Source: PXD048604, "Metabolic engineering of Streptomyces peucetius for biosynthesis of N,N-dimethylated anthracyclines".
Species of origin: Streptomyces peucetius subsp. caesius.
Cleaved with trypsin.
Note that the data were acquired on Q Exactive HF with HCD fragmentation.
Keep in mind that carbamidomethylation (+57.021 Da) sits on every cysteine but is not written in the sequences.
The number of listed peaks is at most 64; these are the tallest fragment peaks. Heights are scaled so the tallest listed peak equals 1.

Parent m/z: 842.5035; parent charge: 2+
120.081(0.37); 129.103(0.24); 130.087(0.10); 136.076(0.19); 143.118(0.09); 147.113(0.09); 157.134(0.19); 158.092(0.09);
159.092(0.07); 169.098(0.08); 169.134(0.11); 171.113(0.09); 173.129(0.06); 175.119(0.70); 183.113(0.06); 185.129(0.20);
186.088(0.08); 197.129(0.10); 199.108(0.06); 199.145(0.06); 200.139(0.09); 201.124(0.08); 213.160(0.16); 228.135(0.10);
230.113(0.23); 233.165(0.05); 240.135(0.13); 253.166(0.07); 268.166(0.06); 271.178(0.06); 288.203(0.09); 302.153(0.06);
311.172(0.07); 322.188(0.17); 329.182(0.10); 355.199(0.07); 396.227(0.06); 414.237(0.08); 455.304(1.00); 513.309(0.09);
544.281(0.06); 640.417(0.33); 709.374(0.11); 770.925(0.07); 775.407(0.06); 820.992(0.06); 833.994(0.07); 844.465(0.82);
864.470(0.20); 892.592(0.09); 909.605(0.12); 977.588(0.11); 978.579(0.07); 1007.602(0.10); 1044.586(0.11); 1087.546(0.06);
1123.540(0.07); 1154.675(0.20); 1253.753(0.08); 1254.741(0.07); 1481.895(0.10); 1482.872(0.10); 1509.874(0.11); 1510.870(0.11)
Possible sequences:
1. AITQVFDLRPAAIIR	99%
Mods: none; Molecular formula: C77H130N22O20; Theoretical neutral mass: 1682.9832 Da; Precursor mass error: +5.5 ppm; Explained intensity: 57%; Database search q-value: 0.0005; Taxon: Streptomyces peucetius; Neutral mass: 1682.992 Da; Order taken from the database: A1-I2, T3-Q4, F6-D7, L8-R9, P10-I13
Fragment matches:
F immonium: 120.081
a2: 157.134
y1-NH3: 158.092
internal PA: 169.098
y1: 175.119
b2: 185.129
internal QV-CO: 200.139
internal QV: 228.135
internal TQ: 230.113
internal PAA: 240.135
b3-H2O: 268.166
y2-NH3: 271.178
y2: 288.203
internal TQV-H2O: 311.172
internal TQV: 329.182
b4-H2O: 396.227
b4: 414.237
y8²⁺: 455.304
b5: 513.309
y6: 640.417
b7: 775.407
p-NH3²⁺: 833.994
y8: 909.605
y9-NH3: 1007.602
b9: 1044.586
y10-NH3: 1154.675
y11-NH3: 1253.753
a14: 1481.895
b14: 1509.874
b14 isotope: 1510.870